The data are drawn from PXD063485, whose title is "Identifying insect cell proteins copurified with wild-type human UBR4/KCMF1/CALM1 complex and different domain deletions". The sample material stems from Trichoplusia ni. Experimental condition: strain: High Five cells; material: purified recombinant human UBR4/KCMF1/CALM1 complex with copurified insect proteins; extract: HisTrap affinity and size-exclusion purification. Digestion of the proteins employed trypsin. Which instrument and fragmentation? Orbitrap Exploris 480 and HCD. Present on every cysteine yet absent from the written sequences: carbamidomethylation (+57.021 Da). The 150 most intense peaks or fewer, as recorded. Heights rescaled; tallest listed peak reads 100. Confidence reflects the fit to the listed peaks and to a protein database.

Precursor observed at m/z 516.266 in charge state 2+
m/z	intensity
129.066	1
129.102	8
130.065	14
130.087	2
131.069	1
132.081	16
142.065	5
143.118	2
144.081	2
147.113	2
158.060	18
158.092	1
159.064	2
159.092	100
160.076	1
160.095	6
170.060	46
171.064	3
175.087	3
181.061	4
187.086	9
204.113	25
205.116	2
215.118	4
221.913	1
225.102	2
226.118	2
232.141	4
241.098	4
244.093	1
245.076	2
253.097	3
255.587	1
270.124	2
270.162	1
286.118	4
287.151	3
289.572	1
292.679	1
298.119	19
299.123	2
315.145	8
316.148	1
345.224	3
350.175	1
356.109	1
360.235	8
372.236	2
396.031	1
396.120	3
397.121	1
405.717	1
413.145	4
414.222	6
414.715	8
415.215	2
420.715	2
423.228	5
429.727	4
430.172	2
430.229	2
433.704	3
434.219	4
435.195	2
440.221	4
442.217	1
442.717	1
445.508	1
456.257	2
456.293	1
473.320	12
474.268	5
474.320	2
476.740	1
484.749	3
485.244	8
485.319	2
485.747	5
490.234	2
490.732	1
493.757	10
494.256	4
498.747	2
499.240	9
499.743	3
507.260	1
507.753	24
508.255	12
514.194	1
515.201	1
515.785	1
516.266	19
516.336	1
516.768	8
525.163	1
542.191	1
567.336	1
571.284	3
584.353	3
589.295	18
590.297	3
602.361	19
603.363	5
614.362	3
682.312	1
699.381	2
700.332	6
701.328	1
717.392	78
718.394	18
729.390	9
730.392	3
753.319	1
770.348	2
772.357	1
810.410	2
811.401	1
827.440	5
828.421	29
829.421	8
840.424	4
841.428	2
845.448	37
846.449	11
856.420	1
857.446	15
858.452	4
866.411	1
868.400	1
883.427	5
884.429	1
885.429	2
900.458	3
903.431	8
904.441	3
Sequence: WQDELGRK 99%
PTMs: none; Elemental formula: C45H70N14O14; Calculated mass: 1030.5196 Da; Intensity explained: 56%; Bonds covered: 6 of 7; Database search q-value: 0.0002; Species: Trichoplusia ni; Neutral mass: 1030.517 Da; Residues the ladder does not order: G6-R7
Fragment annotation: y1 = 147.113, y3 = 360.235, y4 = 473.320, y5 = 602.361, y6 = 717.392, y7 = 845.448, y7²⁺ = 423.228, b2 = 315.145, b3 = 430.172, b7 = 885.429, y1-H2O = 129.102, y1-NH3 = 130.087, y4-NH3 = 456.293, y5-H2O = 584.353, y5-H2O²⁺ = 292.679, y6-H2O = 699.381, y7-H2O = 827.440, y7-NH3 = 828.421, y7-H2O²⁺ = 414.222, y7-NH3²⁺ = 414.715, b2-NH3 = 298.119, b3-NH3 = 413.145, b4-NH3 = 542.191, b7-NH3 = 868.400, a2 = 287.151, parent-H2O²⁺ = 507.260, parent-NH3²⁺ = 507.753, parent²⁺ = 516.266, internal-QD = 244.093, internal-DE = 245.076, internal-ELGR = 456.257, imm(W) = 159.092, imm(W)+i = 160.095, b2-NH3+i = 299.123, b2+i = 316.148, y7-NH3²⁺+i = 415.215, y4+i = 474.320, parent-NH3²⁺+i = 508.255, parent²⁺+i = 516.768, y5+i = 603.363, y6+i = 718.394, y7-NH3+i = 829.421, y7+i = 846.449